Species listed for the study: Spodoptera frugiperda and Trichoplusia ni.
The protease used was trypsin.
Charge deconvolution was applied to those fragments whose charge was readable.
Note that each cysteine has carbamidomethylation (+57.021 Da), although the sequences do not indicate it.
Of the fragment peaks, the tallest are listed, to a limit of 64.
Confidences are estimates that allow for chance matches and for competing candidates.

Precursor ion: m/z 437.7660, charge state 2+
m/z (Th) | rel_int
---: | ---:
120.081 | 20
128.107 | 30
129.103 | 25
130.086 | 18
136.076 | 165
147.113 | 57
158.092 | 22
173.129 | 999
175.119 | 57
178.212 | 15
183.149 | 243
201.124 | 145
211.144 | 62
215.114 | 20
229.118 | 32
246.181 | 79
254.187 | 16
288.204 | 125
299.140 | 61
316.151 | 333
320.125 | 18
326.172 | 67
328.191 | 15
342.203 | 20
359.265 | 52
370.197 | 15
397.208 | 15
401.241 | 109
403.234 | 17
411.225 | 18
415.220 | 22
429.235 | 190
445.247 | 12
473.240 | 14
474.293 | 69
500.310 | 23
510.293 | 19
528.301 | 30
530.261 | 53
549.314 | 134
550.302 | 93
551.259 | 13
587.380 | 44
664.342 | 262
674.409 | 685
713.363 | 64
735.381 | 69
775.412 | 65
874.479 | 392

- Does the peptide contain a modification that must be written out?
  Modifications to report: none.

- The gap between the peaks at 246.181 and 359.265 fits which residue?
  The distance between the peaks is 113.084, which fits the residue mass of leucine or isoleucine (L/I), 113.084.

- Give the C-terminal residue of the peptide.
  Lysine (K)

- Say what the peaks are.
  y1-H2O = 129.103 | y1-NH3 = 130.086 | y1 = 147.113 | a2 = 173.129 | b2 = 201.124 | int(LD) = 229.118 | y2 = 246.181 | int(SLD) = 316.151 | int(LDL) = 342.203 | y3 = 359.265 | b4 = 401.241 | int(ISLD) = 429.235 | y4 = 474.293 | y5 = 587.380 | y6 = 674.409

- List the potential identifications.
  - SISLDLVK (confidence 0.99)

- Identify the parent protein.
  Uncharacterized protein LOC118277469 isoform X1 (LOC118277469, A0A9R0EX24, Spodoptera frugiperda), residues 5354 to 5361 (not unique: other genes encoding it, 2).

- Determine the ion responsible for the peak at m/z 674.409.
  At m/z 674.409 the ion is y6, which denotes the last 6 residues (SLDLVK), charge 1+.

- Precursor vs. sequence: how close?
  The deviation from the calculated m/z of 437.7658 is +0.4 ppm.